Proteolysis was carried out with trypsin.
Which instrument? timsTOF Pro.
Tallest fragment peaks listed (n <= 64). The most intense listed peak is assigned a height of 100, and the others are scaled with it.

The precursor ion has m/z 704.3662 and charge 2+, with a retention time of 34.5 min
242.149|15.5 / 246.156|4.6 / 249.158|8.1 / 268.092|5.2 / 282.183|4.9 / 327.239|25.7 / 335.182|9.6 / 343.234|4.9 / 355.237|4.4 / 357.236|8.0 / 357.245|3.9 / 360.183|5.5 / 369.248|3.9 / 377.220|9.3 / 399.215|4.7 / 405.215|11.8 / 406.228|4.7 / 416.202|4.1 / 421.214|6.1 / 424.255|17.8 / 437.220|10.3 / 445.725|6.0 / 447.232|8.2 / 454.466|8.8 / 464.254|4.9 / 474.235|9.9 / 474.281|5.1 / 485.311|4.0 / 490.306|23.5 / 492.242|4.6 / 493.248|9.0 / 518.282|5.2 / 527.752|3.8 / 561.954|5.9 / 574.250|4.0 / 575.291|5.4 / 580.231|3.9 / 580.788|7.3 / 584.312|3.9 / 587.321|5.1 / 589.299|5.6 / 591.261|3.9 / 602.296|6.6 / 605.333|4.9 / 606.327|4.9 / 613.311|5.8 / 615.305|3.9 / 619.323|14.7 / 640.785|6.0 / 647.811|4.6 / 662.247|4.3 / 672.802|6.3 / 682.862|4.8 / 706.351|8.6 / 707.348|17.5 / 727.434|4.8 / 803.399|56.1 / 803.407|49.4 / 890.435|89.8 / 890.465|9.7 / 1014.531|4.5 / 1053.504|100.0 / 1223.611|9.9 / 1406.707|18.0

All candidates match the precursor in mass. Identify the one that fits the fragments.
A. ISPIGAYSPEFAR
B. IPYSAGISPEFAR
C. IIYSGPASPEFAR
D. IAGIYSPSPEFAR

Answer: D (IAGIYSPSPEFAR). Matching the b and y ions to the spectrum gives 3 for A, 4 for B, 3 for C and 11 for D.

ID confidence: 99%
Annotation:
242.149: b3
246.156: y2
327.239: a4
355.237: b4
405.215: int(AGIY)
445.725: y8²⁺
575.291: y10-NH3²⁺
587.321: b6-H2O
602.296: y5-NH3
605.333: b6
619.323: y5
706.351: y6
803.407: y7
890.435: y8
1053.504: y9
1223.611: y11